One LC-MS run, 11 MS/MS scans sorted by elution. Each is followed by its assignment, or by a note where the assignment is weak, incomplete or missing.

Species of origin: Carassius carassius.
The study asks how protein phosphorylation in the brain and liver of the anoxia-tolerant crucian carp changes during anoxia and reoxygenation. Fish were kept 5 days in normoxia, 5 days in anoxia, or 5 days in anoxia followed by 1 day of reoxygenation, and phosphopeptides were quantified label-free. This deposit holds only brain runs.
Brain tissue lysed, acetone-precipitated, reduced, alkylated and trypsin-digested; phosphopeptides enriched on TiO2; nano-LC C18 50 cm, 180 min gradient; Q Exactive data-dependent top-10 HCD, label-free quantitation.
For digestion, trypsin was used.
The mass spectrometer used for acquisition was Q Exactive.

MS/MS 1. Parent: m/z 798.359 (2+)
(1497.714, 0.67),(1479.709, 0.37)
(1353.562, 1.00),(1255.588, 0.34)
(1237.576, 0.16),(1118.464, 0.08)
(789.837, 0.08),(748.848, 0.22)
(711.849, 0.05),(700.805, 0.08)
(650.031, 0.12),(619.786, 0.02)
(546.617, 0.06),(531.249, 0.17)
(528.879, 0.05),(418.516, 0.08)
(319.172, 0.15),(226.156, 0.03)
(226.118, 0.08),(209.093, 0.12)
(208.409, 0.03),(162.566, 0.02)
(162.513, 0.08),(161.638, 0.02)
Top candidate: NKPGVESVSS[+79.9663]PDSGR
Estimated probability: 40%
Close rivals: NKPGVES[+79.9663]VSSPDSGR, 10%; NKPGVESVS[+79.9663]SPDSGR, 10%
The doubt is over which residue is modified.
Marked peaks for the first candidate:
  226.118 b2-17
  226.156 internal KP
  319.172 y3
  531.249 y5
  789.837 precursor-17^2
  1255.588 y13-98
  1353.562 y13

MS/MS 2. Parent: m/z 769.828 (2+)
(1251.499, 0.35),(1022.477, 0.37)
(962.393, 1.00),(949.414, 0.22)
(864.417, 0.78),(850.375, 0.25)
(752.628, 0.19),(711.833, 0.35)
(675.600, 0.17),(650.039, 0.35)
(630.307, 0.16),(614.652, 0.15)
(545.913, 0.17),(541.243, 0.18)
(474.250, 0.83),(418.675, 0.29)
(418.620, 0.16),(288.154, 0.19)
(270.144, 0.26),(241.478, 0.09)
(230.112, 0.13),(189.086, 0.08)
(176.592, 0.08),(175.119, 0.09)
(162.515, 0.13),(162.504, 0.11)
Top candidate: STVMSAPHSS[+79.9663]PAMR
Estimated probability: 85%
Close rivals: STVMSAPHS[+79.9663]SPAMR, 10%
The doubt is over which residue is modified.
Bond coverage: 5 of 13
Marked peaks for the first candidate:
  175.119 y1
  189.086 b2
  270.144 b3-18
  288.154 b3
  474.250 y4
  630.307 y6-98
  864.417 y8-98
  962.393 y8
  1022.477 y10-98
  1251.499 y11

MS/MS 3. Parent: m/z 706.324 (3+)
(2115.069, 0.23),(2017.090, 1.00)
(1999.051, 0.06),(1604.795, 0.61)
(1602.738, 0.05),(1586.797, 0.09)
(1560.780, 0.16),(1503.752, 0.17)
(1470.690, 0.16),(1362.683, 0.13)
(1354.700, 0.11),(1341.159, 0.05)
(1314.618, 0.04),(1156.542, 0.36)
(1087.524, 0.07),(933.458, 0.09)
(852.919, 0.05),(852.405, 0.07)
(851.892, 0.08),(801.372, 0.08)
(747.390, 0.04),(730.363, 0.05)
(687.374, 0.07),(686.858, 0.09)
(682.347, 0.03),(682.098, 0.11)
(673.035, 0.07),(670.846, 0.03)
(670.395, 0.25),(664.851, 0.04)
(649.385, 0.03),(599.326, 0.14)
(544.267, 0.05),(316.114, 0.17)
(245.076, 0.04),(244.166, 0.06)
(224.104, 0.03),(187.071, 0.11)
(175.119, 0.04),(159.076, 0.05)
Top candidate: ADEVTMSESSKTT[+79.9663]PRLER
Estimated probability: 50%
Close rivals: ADEVTMS[+79.9663]ESSKTTPRLER, 15%; ADEVTMSESS[+79.9663]KTTPRLER, 10%; ADEVTMSES[+79.9663]SKTTPRLER, 10%
The doubt is over which residue is modified.
From protein: Paralemmin-1 (LOC113110671, A0A6P6QBK8)
Marked peaks for the first candidate:
  159.076 a2
  175.119 y1
  187.071 b2
  316.114 b3
  670.395 y5
  686.858 y12-98^2
  801.372 y13^2
  851.892 y14^2
  1470.690 y12
  1503.752 y13-98
  1602.738 b15-98
  1604.795 y14-98

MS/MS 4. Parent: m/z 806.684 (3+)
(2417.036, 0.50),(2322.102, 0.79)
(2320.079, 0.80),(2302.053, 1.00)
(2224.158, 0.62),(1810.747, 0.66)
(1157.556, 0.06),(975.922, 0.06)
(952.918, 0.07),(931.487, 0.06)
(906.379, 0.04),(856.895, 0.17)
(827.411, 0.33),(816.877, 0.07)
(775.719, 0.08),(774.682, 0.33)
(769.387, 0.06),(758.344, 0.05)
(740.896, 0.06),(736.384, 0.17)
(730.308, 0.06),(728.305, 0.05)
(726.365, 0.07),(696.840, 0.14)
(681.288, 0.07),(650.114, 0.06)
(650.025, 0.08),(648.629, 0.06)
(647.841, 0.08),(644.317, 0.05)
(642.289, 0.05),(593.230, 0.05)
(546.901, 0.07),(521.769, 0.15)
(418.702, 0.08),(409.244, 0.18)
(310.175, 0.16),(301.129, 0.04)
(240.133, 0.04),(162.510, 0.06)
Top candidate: LTYHS[+79.9663]SSFEEDSKTTTDVYK
Estimated probability: 25%
Close rivals: LTYHSSS[+79.9663]FEEDSKTTTDVYK, 25%; LTYHSS[+79.9663]SFEEDSKTTTDVYK, 25%; LT[+79.9663]YHSSSFEEDSKTTTDVYK, 10%
The doubt is over which residue is modified.
Marked peaks for the first candidate:
  310.175 y2
  409.244 y3
  521.769 y9^2
  726.365 y6
  758.344 b7-98
  827.411 y7
  1157.556 y10

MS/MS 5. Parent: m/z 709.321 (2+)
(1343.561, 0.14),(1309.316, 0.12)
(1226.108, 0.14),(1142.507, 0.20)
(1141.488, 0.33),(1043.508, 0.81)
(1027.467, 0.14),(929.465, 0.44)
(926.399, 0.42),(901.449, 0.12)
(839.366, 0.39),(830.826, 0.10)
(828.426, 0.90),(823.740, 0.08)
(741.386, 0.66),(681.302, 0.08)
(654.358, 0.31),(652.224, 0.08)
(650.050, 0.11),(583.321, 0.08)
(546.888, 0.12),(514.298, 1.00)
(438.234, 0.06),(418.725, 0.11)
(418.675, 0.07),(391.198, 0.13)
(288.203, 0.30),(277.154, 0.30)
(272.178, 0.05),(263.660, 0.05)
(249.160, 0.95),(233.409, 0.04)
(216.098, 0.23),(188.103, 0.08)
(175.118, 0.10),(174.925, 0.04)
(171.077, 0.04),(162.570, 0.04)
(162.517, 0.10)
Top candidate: YLNTSSAS[+79.9663]PELR
Estimated probability: 99%
Close rivals: n/a
Bond coverage: 8 of 11 | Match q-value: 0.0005
Marked peaks:
  175.118 y1
  188.103 internal NT-28
  216.098 internal NT
  249.160 a2
  277.154 b2
  288.203 y2
  391.198 b3
  514.298 y4
  583.321 y5-98
  654.358 y6-98
  681.302 y5
  741.386 y7-98
  828.426 y8-98
  839.366 y7
  926.399 y8
  929.465 y9-98
  1043.508 y10-98
  1141.488 y10

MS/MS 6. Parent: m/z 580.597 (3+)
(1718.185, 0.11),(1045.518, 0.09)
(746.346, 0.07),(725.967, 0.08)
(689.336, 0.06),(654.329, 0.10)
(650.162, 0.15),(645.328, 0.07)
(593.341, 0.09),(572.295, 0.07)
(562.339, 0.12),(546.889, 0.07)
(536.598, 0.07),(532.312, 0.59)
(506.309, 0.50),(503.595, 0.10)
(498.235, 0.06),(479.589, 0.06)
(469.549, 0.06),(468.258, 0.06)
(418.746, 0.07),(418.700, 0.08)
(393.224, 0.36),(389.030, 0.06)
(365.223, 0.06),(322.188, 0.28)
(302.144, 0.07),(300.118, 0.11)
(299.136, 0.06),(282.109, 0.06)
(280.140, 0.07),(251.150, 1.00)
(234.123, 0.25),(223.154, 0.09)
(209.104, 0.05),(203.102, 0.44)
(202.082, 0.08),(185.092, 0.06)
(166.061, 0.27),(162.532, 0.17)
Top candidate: IHAALSS[+79.9663]LKGS[+79.9663]PTNSP
Estimated probability: 65%
Close rivals: IHAALSSLKGS[+79.9663]PTNS[+79.9663]P, 10%; IHAALSS[+79.9663]LKGSPTNS[+79.9663]P, 5%
The doubt is over which residue is modified.
Marked peaks for the first candidate:
  185.092 y2-18
  202.082 internal NS
  203.102 y2
  209.104 internal HA
  223.154 a2
  251.150 b2
  280.140 internal HAA
  299.136 y3-18
  300.118 y3-17
  322.188 b3
  393.224 b4
  506.309 b5
  593.341 b6

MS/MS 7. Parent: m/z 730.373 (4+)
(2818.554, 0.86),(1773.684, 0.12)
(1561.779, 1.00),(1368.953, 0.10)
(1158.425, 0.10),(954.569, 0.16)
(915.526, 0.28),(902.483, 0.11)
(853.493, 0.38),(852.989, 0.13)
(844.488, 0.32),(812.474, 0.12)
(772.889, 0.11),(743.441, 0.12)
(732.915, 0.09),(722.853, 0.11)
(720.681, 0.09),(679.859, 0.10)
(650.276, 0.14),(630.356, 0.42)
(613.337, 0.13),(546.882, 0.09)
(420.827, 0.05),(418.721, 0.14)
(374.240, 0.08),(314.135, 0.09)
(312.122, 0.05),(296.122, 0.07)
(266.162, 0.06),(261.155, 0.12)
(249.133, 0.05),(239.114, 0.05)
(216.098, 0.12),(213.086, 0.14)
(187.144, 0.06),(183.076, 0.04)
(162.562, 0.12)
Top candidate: KHHS[+79.9663]PAKGPLEVTVPDTEATIQQLNK
Estimated probability: 75%
Close rivals: KHHSPAKGPLEVT[+79.9663]VPDTEATIQQLNK, 10%
The doubt is over which residue is modified.
From protein: Dual specificity protein phosphatase (LOC113111509, A0A6P6QFL9)
Marked peaks for the first candidate:
  213.086 internal PD
  249.133 b2-17
  261.155 y2
  266.162 b2
  296.122 internal PDT-18
  314.135 internal PDT
  374.240 y3
  613.337 y5-17
  630.356 y5
  722.853 b13-18^2
  743.441 y6
  772.889 b14-17^2
  844.488 y7
  915.526 y8
  1561.779 b14

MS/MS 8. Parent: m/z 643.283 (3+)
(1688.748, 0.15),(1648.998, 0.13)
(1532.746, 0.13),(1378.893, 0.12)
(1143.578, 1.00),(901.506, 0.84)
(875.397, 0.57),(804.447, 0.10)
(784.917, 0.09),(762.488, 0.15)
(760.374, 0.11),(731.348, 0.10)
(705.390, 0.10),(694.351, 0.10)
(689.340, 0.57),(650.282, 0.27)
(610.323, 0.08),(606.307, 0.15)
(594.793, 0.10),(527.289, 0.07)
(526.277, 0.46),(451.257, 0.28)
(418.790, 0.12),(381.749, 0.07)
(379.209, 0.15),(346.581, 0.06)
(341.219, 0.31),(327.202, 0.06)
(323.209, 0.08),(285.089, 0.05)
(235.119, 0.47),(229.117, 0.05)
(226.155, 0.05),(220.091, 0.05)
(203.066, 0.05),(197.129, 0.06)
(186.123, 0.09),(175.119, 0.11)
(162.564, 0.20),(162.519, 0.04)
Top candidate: LKGSHSS[+79.9663]FEDAYFFGR
Estimated probability: 55%
Close rivals: LKGS[+79.9663]HSSFEDAYFFGR, 20%; LKGSHS[+79.9663]SFEDAYFFGR, 10%
The doubt is over which residue is modified.
From protein: Ankyrin repeat and fibronectin type-III domain-containing protein 1 (ankfn1a, A0A6P6QJF5)
Marked peaks for the first candidate:
  175.119 y1
  379.209 y3
  526.277 y4
  610.323 b6
  689.340 y5
  760.374 y6
  875.397 y7

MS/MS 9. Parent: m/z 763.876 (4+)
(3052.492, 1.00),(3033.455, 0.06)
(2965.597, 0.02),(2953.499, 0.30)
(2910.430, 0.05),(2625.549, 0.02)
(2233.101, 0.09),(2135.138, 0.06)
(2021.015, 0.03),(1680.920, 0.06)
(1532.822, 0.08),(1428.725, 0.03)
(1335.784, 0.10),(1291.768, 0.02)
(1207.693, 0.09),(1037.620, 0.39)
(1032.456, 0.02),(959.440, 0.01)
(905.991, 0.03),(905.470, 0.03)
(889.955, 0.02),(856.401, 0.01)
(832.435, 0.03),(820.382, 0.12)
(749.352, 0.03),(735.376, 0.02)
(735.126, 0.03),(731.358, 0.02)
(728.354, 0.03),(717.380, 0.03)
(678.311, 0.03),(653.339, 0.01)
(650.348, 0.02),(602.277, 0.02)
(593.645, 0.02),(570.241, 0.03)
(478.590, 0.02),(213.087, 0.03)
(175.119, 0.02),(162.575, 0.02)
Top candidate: AASEKDFAPDLEDMVKTS[+79.9663]PQARPTVIR
Estimated probability: 90%
Close rivals: AASEKDFAPDLEDMVKT[+79.9663]SPQARPTVIR, 5%
The doubt is over which residue is modified.
Bond coverage: 12 of 26 | From protein: 5'-AMP-activated protein kinase subunit beta-2-like (LOC113111580, A0A6P6QG17)
Marked peaks for the first candidate:
  175.119 y1
  213.087 internal PD
  478.590 y12^3
  570.241 internal PDLED
  593.645 y15^3
  602.277 b6
  653.339 y11^2
  717.380 y12^2
  728.354 y25^4
  749.352 b7
  820.382 b8
  832.435 y14^2
  889.955 y15^2
  905.470 y16-98^2
  959.440 b18-98^2
  1032.456 b10
  1037.620 y9
  1207.693 y11-98
  1335.784 y12-98
  1532.822 y13
  1680.920 y15-98
  2021.015 y17
  2135.138 y19-98
  2233.101 y19
  2910.430 y25
  3052.492 precursor

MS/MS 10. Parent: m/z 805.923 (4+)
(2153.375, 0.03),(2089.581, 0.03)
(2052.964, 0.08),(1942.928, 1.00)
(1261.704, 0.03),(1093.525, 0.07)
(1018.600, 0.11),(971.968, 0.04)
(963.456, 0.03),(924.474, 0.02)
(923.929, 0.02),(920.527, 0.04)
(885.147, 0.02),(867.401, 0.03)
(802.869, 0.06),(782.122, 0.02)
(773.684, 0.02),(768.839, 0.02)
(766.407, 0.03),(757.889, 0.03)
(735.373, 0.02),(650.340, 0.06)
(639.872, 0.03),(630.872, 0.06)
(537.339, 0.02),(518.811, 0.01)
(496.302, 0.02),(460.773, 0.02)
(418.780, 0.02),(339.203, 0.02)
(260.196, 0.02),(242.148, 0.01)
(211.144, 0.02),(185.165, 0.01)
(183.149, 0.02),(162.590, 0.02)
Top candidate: QKDKPVAGIVIEPIQAEGGDNHASPDFFIK
Estimated probability: 60%
Close rivals: n/a
Marked peaks:
  183.149 internal PI-28
  211.144 internal PI
  242.148 internal IQ
  260.196 y2
  339.203 internal PIQ
  518.811 b10^2
  537.339 internal PVAGIV
  630.872 b12-18^2
  639.872 b12^2
  766.407 y6
  802.869 y15^2
  920.527 b9-17
  924.474 y8
  963.456 y18-17^2
  971.968 y18^2
  1018.600 b10-18
  1261.704 b12-17
  1942.928 y18

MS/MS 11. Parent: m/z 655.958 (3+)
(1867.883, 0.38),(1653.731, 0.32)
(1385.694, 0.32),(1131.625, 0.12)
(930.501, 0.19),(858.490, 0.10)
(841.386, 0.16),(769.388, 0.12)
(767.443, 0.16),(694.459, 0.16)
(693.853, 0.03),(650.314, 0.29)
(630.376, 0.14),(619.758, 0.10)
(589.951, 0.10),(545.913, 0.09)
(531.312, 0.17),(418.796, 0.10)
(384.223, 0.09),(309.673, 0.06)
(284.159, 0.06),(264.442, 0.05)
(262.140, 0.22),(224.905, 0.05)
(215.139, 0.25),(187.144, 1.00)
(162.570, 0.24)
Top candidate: TLS[+79.9663]TS[+79.9663]GESLYHVLGVDK
Estimated probability: 40%
Close rivals: TLS[+79.9663]TSGES[+79.9663]LYHVLGVDK, 25%; TLS[+79.9663]T[+79.9663]SGESLYHVLGVDK, 15%; TLSTS[+79.9663]GES[+79.9663]LYHVLGVDK, 5%
The doubt is over which residue is modified.
From protein: DnaJ homolog subfamily C member 5 (LOC113076448, A0A6P6N773)
Marked peaks for the first candidate:
  187.144 a2
  215.139 b2
  262.140 y2
  284.159 b3-98
  384.223 y7^2
  531.312 y5
  619.758 b11-98^2
  630.376 y6
  767.443 y7
  930.501 y8
  1385.694 y13-98